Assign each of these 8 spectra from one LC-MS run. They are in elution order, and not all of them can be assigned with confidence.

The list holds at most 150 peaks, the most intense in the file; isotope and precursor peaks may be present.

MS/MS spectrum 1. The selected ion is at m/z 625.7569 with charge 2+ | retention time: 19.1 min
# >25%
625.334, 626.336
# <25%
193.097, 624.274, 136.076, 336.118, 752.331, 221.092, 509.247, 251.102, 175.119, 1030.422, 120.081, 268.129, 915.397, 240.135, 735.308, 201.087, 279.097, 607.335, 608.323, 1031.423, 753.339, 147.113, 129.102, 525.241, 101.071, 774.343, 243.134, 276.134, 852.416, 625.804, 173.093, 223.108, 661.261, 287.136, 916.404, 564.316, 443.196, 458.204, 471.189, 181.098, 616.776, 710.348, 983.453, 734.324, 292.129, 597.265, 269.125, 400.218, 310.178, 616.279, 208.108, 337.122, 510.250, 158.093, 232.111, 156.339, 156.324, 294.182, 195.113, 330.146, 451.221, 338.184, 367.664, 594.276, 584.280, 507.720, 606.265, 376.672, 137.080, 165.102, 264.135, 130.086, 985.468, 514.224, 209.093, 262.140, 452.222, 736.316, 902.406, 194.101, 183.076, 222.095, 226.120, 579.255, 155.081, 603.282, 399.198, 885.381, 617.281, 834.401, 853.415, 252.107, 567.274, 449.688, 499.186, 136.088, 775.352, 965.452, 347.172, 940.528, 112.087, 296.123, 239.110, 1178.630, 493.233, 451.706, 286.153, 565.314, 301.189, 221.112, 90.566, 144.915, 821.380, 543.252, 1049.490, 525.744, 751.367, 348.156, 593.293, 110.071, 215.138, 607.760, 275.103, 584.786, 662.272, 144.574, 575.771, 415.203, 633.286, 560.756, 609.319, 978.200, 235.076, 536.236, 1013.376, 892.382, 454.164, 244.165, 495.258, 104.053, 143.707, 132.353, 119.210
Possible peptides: {"GYDYQN[Deamidated]GNYR": "95%"}
Precursor error: -0.6 ppm
Ions assigned: 193.097 a2, 136.076 imm(Y), 336.118 b3, 752.331 y6, 221.092 b2, 509.247 y4, 251.102 int(YD-CO), 175.119 y1, 1030.422 y8, 915.397 y7, 735.308 y6-NH3, 279.097 int(YD), 1031.423 y8 iso1, 753.339 y6 iso1, 101.071 imm(Q), 916.404 y7 iso1, 458.204 y7^2, 471.189 a4, 292.129 int(YQ), 337.122 b3 iso1, 510.250 y4 iso1, 158.093 y1-NH3, 338.184 y2, 376.672 y6^2, 137.080 imm(Y) iso1, 264.135 int(YQ-CO), 736.316 y6-NH3 iso1, 194.101 a2 iso1, 222.095 b2 iso1, 252.107 int(YD-CO) iso1, 449.688 y7-NH3^2, 499.186 b4, 112.087 imm(R-NH3)

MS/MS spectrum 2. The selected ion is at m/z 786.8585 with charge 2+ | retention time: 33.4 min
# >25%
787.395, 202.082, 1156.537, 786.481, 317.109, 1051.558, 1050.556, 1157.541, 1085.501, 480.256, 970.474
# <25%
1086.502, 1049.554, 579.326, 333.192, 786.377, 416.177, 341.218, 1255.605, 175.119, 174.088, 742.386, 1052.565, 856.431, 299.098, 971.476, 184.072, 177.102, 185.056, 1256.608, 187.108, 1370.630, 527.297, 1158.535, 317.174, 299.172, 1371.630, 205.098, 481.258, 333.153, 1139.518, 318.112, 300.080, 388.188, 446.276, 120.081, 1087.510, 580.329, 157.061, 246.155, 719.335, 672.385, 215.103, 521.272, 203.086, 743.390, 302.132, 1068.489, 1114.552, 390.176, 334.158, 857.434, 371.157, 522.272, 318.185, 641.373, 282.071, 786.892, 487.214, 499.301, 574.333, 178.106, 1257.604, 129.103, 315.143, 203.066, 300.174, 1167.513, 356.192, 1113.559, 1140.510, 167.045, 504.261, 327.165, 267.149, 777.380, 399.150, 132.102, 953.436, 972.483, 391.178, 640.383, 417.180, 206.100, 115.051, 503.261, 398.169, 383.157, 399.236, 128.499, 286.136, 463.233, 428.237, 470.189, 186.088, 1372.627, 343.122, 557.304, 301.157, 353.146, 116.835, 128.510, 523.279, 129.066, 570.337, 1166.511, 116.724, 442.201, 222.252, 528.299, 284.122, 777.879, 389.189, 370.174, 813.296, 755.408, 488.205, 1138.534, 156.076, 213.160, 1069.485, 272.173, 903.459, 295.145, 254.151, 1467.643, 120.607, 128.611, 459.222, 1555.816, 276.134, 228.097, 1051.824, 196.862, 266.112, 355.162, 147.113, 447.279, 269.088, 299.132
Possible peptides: {"NSDVADNNYVFSAR via the M+1 peak": "99%"}
Ions assigned: 202.082 b2, 1156.537 y10, 317.109 b3, 1157.541 y10 iso1, 1085.501 y9, 480.256 y4, 970.474 y8, 1086.502 y9 iso1, 579.326 y5, 333.192 y3, 416.177 b4, 1255.605 y11, 175.119 y1, 174.088 a2, 742.386 y6, 856.431 y7, 299.098 b3-H2O, 971.476 y8 iso1, 184.072 b2-H2O, 185.056 b2-NH3, 1256.608 y11 iso1, 187.108 int(DV-CO), 1370.630 y12, 1158.535 y10 iso2, 1371.630 y12 iso1, 481.258 y4 iso1, 1139.518 y10-NH3, 318.112 b3 iso1, 300.080 b3-NH3, 120.081 imm(F), 1087.510 y9 iso2, 580.329 y5 iso1, 246.155 y2, 215.103 int(DV), 203.086 b2 iso1, 743.390 y6 iso1, 302.132 int(SDV), 857.434 y7 iso1, 487.214 b5, 1257.604 y11 iso2, 203.066 int(SD), 399.150 b4-NH3, 972.483 y8 iso2, 417.180 b4 iso1, 398.169 b4-H2O, 463.233 y4-NH3, 470.189 b5-NH3, 1372.627 y12 iso2, 284.122 int(SDV-H2O), 813.296 b8-NH3, 1138.534 y10-H2O, 459.222 a5

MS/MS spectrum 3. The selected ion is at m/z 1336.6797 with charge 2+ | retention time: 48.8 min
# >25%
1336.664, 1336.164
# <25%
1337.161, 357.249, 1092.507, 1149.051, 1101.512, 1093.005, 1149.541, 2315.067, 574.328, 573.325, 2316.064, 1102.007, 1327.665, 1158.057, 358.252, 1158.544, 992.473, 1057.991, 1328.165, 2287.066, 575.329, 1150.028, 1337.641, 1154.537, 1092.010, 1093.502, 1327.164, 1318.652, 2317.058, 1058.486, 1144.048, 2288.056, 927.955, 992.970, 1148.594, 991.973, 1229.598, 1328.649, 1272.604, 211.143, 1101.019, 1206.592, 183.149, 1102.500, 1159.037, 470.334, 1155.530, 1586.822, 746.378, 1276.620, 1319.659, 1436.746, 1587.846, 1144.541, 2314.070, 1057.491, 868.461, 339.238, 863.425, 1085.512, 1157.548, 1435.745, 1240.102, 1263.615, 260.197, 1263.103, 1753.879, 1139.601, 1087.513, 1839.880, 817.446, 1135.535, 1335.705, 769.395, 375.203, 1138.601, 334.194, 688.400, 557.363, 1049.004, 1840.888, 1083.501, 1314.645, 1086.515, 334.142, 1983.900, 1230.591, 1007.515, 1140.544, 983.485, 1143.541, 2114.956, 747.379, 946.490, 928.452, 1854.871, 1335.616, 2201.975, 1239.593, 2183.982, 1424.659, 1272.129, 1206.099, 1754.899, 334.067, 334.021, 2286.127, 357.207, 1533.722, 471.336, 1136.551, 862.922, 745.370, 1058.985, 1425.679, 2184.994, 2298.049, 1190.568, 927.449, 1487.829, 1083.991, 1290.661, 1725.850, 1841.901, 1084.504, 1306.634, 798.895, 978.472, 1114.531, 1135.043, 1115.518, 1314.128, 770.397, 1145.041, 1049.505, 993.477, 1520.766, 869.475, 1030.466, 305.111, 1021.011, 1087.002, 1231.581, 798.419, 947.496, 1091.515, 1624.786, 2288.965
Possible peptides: {"LFNISGHVN[Deamidated]RPC[Carbamidomethyl]TVEEEMSIPLK via the M+1 peak": "90%"}
Ions assigned: 1336.664 p^2 iso1, 1336.164 p^2, 1337.161 p^2 iso2, 357.249 y3, 1092.507 y19^2, 1149.051 y20^2, 1101.512 b19^2, 1093.005 y19^2 iso1, 2315.067 b20, 2316.064 b20 iso1, 1102.007 b19^2 iso1, 1327.665 p-NH3^2, 1158.057 b20^2, 358.252 y3 iso1, 992.473 b17^2, 1057.991 b18^2, 1328.165 p-NH3^2 iso1, 2287.066 a20, 1093.502 y19^2 iso2, 1327.164 p-H2O^2, 2317.058 b20 iso2, 1058.486 b18^2 iso1, 2288.056 a20 iso1, 927.955 b16^2, 992.970 b17^2 iso1, 211.143 int(IP), 1206.592 b21^2, 183.149 int(IP-CO), 1102.500 b19^2 iso2, 470.334 y4, 868.461 b8, 339.238 y3-H2O, 863.425 b15^2, 1263.615 b22^2 iso1, 260.197 y2, 1263.103 b22^2, 1139.601 b10, 817.446 y7, 769.395 b7, 375.203 b3, 688.400 y6, 557.363 y5, 1049.004 y18^2, 1083.501 y19-H2O^2, 1983.900 b17, 1140.544 y20-NH3^2, 983.485 b9, 2114.956 b18, 946.490 y8, 928.452 b16^2 iso1, 1854.871 b16, 2201.975 b19, 2183.982 b19-H2O, 1206.099 y21^2, 471.336 y4 iso1, 1058.985 b18^2 iso2, 2184.994 b19-H2O iso1, 2298.049 b20-NH3, 1725.850 b15, 798.895 b14^2, 770.397 b7 iso1, 1049.505 y18^2 iso1, 993.477 b17^2 iso2, 947.496 y8 iso1

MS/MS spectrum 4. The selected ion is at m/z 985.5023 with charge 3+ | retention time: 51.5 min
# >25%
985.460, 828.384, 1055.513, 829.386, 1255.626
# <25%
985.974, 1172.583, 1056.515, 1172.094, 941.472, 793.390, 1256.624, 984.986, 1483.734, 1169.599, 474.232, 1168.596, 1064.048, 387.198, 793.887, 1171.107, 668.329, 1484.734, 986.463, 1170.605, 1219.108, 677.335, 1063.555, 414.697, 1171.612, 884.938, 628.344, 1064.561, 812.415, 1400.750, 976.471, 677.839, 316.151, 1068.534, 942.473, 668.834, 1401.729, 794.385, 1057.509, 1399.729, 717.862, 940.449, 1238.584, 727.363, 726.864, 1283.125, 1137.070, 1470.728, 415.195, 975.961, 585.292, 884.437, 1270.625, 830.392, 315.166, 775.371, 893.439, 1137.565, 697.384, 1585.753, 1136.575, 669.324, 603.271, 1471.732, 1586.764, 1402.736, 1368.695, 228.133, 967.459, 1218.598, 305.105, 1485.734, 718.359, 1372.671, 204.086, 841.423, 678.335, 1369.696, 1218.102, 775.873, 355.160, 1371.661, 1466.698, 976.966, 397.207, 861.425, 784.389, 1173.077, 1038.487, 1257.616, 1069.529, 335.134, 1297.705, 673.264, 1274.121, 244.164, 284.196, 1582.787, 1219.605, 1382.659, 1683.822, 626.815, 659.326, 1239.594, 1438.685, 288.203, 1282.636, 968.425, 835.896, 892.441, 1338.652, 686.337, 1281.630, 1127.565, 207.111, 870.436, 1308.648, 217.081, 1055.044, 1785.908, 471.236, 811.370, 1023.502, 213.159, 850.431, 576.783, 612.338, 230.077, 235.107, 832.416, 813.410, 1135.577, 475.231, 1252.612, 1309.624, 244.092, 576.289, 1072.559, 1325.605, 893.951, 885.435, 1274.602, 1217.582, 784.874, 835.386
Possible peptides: {"KPAASELDQQTTTVDISINLPQESPDR via the M+1 peak": "99%"}
Ions assigned: 828.384 y7, 1055.513 y9, 829.386 y7 iso1, 1255.626 y11, 1056.515 y9 iso1, 941.472 y8, 793.390 b15^2, 1256.624 y11 iso1, 1483.734 y13, 1169.599 b11, 474.232 y4, 1168.596 y10, 1064.048 b20^2 iso1, 387.198 y3, 793.887 b15^2 iso1, 1484.734 y13 iso1, 1170.605 b11 iso1, 677.335 b13-H2O^2, 1063.555 b20^2, 414.697 y7^2, 1171.612 b11 iso2, 884.938 b17-NH3^2, 812.415 b8, 677.839 b13-H2O^2 iso1, 316.151 int(TVD), 1068.534 b10, 942.473 y8 iso1, 794.385 b15^2 iso2, 1057.509 y9 iso2, 1238.584 y11-NH3, 727.363 b14-NH3^2, 726.864 b14-H2O^2, 1470.728 b14, 415.195 y7^2 iso1, 585.292 b11^2, 884.437 b17-H2O^2, 1270.625 b12, 830.392 y7 iso2, 315.166 int(SIN), 893.439 b17^2, 697.384 b7, 1585.753 b15, 603.271 y5, 1471.732 b14 iso1, 1586.764 b15 iso1, 1368.695 y12, 228.133 b5^2, 1485.734 y13 iso2, 1372.671 b13 iso1, 841.423 b16-NH3^2, 678.335 b13-H2O^2 iso2, 1369.696 y12 iso1, 355.160 int(PQE), 1371.661 b13, 1466.698 y13-NH3, 784.389 b15-H2O^2, 1038.487 y9-NH3, 1069.529 b10 iso1, 1582.787 y14, 1683.822 y15, 626.815 b12-H2O^2, 1239.594 y11-NH3 iso1, 686.337 b13^2, 217.081 int(SE), 1055.044 b20-NH3^2, 1785.908 b17, 471.236 y8^2, 811.370 y7-NH3, 576.783 b11-NH3^2, 475.231 y4 iso1, 1252.612 b12-H2O, 244.092 int(DQ), 576.289 b11-H2O^2, 885.435 b17-NH3^2 iso1, 784.874 b15-NH3^2

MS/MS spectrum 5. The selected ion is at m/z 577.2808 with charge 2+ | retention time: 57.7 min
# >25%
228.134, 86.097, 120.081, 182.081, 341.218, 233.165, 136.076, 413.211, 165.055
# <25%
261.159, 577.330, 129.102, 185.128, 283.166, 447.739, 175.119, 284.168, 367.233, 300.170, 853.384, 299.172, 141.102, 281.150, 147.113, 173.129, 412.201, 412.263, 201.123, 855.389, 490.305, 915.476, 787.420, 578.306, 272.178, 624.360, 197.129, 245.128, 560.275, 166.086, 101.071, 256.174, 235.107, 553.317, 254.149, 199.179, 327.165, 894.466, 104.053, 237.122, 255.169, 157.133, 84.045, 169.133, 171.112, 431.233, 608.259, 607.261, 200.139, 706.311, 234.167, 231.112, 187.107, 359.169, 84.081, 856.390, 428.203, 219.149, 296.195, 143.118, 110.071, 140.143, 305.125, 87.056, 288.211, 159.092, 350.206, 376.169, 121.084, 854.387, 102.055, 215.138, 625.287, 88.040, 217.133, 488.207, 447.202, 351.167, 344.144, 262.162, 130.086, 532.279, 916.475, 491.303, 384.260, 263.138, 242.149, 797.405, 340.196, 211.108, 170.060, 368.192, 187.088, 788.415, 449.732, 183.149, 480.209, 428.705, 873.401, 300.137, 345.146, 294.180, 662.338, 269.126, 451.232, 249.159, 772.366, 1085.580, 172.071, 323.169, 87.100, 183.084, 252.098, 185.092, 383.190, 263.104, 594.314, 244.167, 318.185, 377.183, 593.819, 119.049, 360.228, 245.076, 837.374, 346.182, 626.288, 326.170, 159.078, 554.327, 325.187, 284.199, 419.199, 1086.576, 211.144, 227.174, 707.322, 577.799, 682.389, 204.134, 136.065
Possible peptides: {"NGPVEGAFTVY": "70%"}
Ions assigned: 120.081 imm(F), 182.081 y1, 136.076 imm(Y), 281.150 y2, 855.389 b9-H2O, 84.045 imm(E-H2O), 608.259 b7-NH3, 856.390 b9-H2O iso1, 87.056 a1, 121.084 imm(F) iso1, 102.055 imm(E), 625.287 b7, 351.167 b4-NH3, 263.138 y2-H2O, 340.196 a4, 368.192 b4, 480.209 b5-NH3, 873.401 b9, 269.126 b3, 772.366 b8, 172.071 b2, 183.084 y1 iso1, 252.098 b3-NH3, 626.288 b7 iso1

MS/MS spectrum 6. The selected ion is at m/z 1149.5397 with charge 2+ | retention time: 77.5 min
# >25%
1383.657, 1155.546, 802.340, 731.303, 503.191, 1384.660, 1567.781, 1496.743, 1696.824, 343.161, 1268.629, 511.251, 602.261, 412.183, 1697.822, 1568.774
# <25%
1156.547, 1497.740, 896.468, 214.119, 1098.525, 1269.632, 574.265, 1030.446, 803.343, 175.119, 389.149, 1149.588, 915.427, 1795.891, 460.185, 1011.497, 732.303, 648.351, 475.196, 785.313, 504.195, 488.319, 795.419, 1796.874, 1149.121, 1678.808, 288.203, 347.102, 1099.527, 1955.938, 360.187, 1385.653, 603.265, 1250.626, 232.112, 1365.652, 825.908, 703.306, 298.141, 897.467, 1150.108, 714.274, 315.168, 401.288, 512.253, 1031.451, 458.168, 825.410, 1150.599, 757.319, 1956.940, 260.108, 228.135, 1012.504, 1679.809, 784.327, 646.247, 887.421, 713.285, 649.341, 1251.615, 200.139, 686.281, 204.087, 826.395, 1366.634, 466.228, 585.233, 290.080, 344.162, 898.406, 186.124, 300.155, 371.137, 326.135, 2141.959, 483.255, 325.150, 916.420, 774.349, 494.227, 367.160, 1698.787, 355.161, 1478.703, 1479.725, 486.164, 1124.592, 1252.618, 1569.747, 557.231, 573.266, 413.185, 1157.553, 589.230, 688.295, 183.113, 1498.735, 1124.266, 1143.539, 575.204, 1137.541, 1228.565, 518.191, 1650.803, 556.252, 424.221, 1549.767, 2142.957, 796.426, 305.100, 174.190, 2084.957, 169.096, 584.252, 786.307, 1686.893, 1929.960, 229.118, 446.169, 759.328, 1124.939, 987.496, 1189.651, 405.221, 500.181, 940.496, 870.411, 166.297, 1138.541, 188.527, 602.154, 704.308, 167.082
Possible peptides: {"[Carbamidomethyl]-VGEC[Carbamidomethyl]VEAIDLGSDTFC[Carbamidomethyl]SLIR": "50%"}
Ions assigned: 1383.657 y12, 1155.546 y10, 802.340 b7, 731.303 b6, 503.191 b4, 1384.660 y12 iso1, 1567.781 y14, 1496.743 y13, 1696.824 y15, 343.161 b3, 1268.629 y11, 602.261 b5, 1697.822 y15 iso1, 1568.774 y14 iso1, 1156.547 y10 iso1, 1497.740 y13 iso1, 896.468 y7, 214.119 b2, 1098.525 y9, 1269.632 y11 iso1, 574.265 a5, 1030.446 b9, 803.343 b7 iso1, 175.119 y1, 389.149 int(EC[Carbamidomethyl]V), 915.427 b8, 1795.891 y16, 460.185 int(C[Carbamidomethyl]VEA), 1011.497 y8, 732.303 b6 iso1, 648.351 y5, 475.196 a4, 504.195 b4 iso1, 488.319 y4, 795.419 y6, 1678.808 y15-H2O, 288.203 y2, 347.102 int(GEC[Carbamidomethyl]), 1099.527 y9 iso1, 1385.653 y12 iso2, 603.265 b5 iso1, 1250.626 y11-H2O, 232.112 int(C[Carbamidomethyl]V-CO), 1365.652 y12-H2O, 703.306 a6, 897.467 y7 iso1, 315.168 a3, 401.288 y3, 1031.451 b9 iso1, 260.108 int(C[Carbamidomethyl]V), 1012.504 y8 iso1, 1679.809 y15-H2O iso1, 784.327 b7-H2O, 1366.634 y12-NH3, 290.080 int(EC[Carbamidomethyl]), 344.162 b3 iso1, 186.124 a2, 300.155 int(VEA), 371.137 int(EC[Carbamidomethyl]V-H2O), 325.150 b3-H2O, 774.349 a7, 1479.725 y13-NH3, 1157.553 y10 iso2, 1498.735 y13 iso2, 1143.539 b10, 1137.541 y10-H2O, 518.191 int(EC[Carbamidomethyl]VE), 1549.767 y14-H2O, 796.426 y6 iso1, 2084.957 y18, 584.252 b5-H2O, 229.118 int(VE), 446.169 int(GEC[Carbamidomethyl]V), 1138.541 y10-H2O iso1, 704.308 a6 iso1

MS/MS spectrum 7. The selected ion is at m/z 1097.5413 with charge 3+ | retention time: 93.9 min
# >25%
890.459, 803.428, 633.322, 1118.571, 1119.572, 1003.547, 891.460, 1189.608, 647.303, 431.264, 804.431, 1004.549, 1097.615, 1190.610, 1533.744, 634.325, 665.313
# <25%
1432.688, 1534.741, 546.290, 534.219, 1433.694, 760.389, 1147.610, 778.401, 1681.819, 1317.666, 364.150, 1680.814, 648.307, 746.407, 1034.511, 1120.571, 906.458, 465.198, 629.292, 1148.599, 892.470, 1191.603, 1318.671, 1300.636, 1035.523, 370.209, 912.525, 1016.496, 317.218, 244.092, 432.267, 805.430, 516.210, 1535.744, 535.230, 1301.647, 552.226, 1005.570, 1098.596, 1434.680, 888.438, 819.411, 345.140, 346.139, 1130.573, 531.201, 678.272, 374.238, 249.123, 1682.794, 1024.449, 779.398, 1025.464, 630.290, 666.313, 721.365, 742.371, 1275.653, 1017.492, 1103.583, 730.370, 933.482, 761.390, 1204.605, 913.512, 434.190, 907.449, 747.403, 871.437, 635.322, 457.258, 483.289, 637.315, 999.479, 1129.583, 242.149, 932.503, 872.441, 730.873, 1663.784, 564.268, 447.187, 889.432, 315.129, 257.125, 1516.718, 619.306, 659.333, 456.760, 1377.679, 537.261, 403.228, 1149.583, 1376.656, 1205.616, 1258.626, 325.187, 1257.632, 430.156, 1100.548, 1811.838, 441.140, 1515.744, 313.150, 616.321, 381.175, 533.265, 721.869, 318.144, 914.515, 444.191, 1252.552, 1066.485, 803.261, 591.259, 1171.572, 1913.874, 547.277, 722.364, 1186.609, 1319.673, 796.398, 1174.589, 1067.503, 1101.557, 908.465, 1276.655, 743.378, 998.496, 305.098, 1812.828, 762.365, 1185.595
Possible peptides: {"TDFTSILQQLGATTMFTN[Deamidated]QADLSGISDGGGLK via the M+2 peak": "90%"}
Ions assigned: 890.459 y10, 803.428 y9, 633.322 y7, 1118.571 y12, 1119.572 y12 iso1, 1003.547 y11, 891.460 y10 iso1, 1189.608 y13, 647.303 b6-H2O, 431.264 y5, 804.431 y9 iso1, 1004.549 y11 iso1, 1190.610 y13 iso1, 1533.744 y16, 634.325 y7 iso1, 665.313 b6, 1432.688 y15, 1534.741 y16 iso1, 546.290 y6, 534.219 b5-H2O, 1433.694 y15 iso1, 760.389 b7-H2O, 1147.610 b10, 778.401 b7, 1681.819 y17 iso1, 1317.666 y14, 364.150 b3, 1680.814 y17, 648.307 b6-H2O iso1, 746.407 y8, 1034.511 b9, 1120.571 y12 iso2, 906.458 b8, 465.198 b4, 892.470 y10 iso2, 1318.671 y14 iso1, 1300.636 y14-NH3, 1035.523 b9 iso1, 370.209 int(LQQ), 1016.496 b9-H2O, 317.218 y3, 244.092 int(N[Deamidated]Q), 432.267 y5 iso1, 805.430 y9 iso2, 1535.744 y16 iso2, 1301.647 y14-NH3 iso1, 552.226 b5, 888.438 b8-H2O, 345.140 int(TN[Deamidated]Q), 346.139 b3-H2O, 1130.573 b10-NH3, 374.238 y4, 249.123 int(FT), 779.398 b7 iso1, 666.313 b6 iso1, 1275.653 b12, 1017.492 b9-H2O iso1, 761.390 b7-H2O iso1, 1204.605 b11, 637.315 a6, 1129.583 b10-H2O, 242.149 int(LQ), 1663.784 y17-NH3, 447.187 b4-H2O, 315.129 int(N[Deamidated]QA), 257.125 int(QQ), 1516.718 y16-NH3, 659.333 y14^2, 1205.616 b11 iso1, 1258.626 b12-NH3, 1257.632 b12-H2O, 430.156 int(N[Deamidated]QAD), 1100.548 y12-H2O, 1811.838 y18, 1515.744 y16-H2O, 1186.609 b11-H2O, 1319.673 y14 iso2, 1101.557 y12-H2O iso1, 1276.655 b12 iso1, 1812.828 y18 iso1

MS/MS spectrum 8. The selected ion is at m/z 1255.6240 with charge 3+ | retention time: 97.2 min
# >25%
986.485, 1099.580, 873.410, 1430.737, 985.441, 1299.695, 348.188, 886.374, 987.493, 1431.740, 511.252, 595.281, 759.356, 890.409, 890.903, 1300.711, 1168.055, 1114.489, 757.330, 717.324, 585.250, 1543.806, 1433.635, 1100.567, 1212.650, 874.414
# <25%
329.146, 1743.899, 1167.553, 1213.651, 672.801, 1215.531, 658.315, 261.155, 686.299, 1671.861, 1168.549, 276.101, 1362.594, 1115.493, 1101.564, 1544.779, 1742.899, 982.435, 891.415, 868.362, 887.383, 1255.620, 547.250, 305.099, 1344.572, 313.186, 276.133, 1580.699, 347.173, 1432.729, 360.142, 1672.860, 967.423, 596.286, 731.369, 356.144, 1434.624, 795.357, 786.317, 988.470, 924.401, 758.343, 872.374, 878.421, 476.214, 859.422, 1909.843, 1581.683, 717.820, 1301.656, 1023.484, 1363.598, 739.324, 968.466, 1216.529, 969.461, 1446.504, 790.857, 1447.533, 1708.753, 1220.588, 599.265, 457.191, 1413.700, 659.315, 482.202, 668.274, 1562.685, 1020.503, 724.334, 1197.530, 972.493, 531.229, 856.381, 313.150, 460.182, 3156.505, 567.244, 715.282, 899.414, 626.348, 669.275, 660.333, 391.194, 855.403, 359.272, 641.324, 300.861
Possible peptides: {"PEETQTAEVETFAFQAEIAQLMSLIINTFYSNK via the M+1 peak": "99%"}
Ions assigned: 986.485 y8, 1099.580 y9, 873.410 y7, 1430.737 y12, 985.441 b9, 1299.695 y11, 348.188 y3, 886.374 b8, 987.493 y8 iso1, 1431.740 y12 iso1, 511.252 y4, 759.356 y6, 1114.489 b10, 757.330 b7, 585.250 b5, 1543.806 y13, 1433.635 b13, 1212.650 y10, 874.414 y7 iso1, 329.146 int(QAE), 1743.899 y15 iso1, 1213.651 y10 iso1, 1215.531 b11, 658.315 y5, 261.155 y2, 686.299 b6, 1671.861 y14, 1362.594 b12, 1115.493 b10 iso1, 1742.899 y15, 868.362 b8-H2O, 887.383 b8 iso1, 1344.572 b12-H2O, 313.186 int(IAQ), 276.133 int(FQ), 1580.699 b14, 1672.860 y14 iso1, 967.423 b9-H2O, 356.144 b3, 476.214 int(FQAE), 1363.598 b12 iso1, 739.324 b7-H2O, 968.466 y8-H2O, 1216.529 b11 iso1, 969.461 y8-H2O iso1, 1708.753 b15, 457.191 b4, 1413.700 y12-NH3, 659.315 y5 iso1, 668.274 b6-H2O, 1562.685 b14-H2O, 1197.530 b11-H2O, 856.381 y7-NH3, 567.244 b5-H2O, 669.275 b6-H2O iso1, 855.403 y7-H2O

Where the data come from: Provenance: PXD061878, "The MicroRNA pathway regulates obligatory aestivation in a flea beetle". The sample analysed here came from Psylliodes chrysocephalus. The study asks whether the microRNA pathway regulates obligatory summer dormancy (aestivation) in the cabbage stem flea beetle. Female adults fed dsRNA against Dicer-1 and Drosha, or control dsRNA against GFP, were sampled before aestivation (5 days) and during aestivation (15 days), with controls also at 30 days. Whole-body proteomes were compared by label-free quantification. Experimental condition: material: whole body, adult females (pool of 4). The digesting enzyme was trypsin. Recorded with HCD fragmentation (instrument: Q Exactive).